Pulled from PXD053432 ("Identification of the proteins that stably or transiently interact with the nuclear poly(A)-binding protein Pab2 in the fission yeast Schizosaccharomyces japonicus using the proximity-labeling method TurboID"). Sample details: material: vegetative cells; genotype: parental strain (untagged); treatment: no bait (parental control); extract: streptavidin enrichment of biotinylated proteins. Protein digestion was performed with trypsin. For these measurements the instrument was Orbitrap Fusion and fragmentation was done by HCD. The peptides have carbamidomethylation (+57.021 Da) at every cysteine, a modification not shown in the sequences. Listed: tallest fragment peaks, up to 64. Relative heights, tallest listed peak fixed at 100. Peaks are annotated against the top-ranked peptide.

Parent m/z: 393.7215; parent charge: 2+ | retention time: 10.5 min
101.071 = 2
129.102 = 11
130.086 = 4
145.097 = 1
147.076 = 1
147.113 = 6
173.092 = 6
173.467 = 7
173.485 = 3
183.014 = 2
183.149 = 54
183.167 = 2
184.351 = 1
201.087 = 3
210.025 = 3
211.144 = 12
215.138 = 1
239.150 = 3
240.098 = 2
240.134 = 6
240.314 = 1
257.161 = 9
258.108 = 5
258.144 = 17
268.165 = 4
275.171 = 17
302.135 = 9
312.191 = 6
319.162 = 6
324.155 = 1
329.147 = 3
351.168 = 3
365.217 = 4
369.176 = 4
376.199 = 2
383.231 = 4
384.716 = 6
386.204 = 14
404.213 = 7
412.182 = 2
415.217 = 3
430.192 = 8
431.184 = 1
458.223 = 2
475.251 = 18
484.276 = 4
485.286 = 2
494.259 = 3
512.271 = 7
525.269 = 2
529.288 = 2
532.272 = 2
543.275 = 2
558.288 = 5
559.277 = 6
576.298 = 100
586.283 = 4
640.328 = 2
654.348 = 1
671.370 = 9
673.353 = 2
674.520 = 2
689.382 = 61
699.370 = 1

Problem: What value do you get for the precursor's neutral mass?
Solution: 785.428 Da, found by subtracting 1.00728 from the m/z and multiplying the difference by 2.

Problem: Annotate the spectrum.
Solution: y1 +K (147.113), y2 +Q (275.171), y3 +E (404.213), y4 +A (475.251), y5 +T (576.298), y6 +L (689.382), b2 +PL (211.144), b3 +T (312.191), b4 +A (383.231), b5 +E (512.271), b6 +Q (640.328), y1-H2O (129.102), y1-NH3 (130.086), y2-H2O (257.161), y2-NH3 (258.144), y3-H2O (386.204), y4-NH3 (458.223), y5-H2O (558.288), y5-NH3 (559.277), y6-H2O (671.370), b4-H2O (365.217), b5-H2O (494.259), a2 (183.149), a5 (484.276), parent-H2O^2 (384.716), int TA-CO (145.097), int TA (173.092), int AE (201.087), int LT (215.138), int EQ-H2O (240.098), int EQ (258.108), int TAE (302.135), int AEQ (329.147), int LTAE (415.217), int TAEQ (430.192), Q immonium (101.071)

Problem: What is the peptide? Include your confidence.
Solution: PLTAEQK 99%